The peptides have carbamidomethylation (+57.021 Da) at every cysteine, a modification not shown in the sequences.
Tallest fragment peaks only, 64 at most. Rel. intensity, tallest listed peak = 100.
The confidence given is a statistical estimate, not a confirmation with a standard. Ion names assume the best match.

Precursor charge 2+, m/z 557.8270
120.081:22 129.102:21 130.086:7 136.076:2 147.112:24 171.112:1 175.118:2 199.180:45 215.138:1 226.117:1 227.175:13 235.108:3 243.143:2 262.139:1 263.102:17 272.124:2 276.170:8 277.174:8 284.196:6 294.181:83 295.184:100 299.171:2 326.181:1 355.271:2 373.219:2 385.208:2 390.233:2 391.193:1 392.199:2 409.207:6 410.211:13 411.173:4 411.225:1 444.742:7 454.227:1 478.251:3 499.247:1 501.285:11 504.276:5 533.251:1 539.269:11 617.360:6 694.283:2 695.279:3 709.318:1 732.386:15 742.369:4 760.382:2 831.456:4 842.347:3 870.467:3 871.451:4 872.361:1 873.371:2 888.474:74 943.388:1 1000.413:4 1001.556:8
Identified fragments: 147.112 -> y1 +K; 262.139 -> y2 +D; 390.233 -> y3 +K; 504.276 -> y4 +N; 617.360 -> y5 +I; 732.386 -> y6 +D; 831.456 -> y7 +V; 888.474 -> y8 +G; 444.742 -> y8^2; 1001.556 -> y9 +I; 501.285 -> y9^2; 227.175 -> b2 +II; 284.196 -> b3 +G; 129.102 -> y1-H2O; 130.086 -> y1-NH3; 870.467 -> y8-H2O; 871.451 -> y8-NH3; 199.180 -> a2; 171.112 -> int. IG; 243.143 -> int. NK; 272.124 -> int. GVD; 385.208 -> int. IGVD
Match: IIGVDINKDK - very high, 99%
PTMs: none
Formula: C49H87N13O16
Calculated mass: 1113.6394 Da
Explained intensity: 45%
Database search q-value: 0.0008
Residues whose order the peaks leave open: none

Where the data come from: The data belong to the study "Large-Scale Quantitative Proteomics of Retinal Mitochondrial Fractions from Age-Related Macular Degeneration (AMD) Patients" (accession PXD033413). The sample was prepared from Homo sapiens. Recorded for this sample: material: retinal pigment epithelium, organelle-enriched fraction; clinical group: early AMD (Minnesota Grading System stage 2). The peptides come from proteins digested with trypsin. Recorded on Orbitrap Fusion Lumos.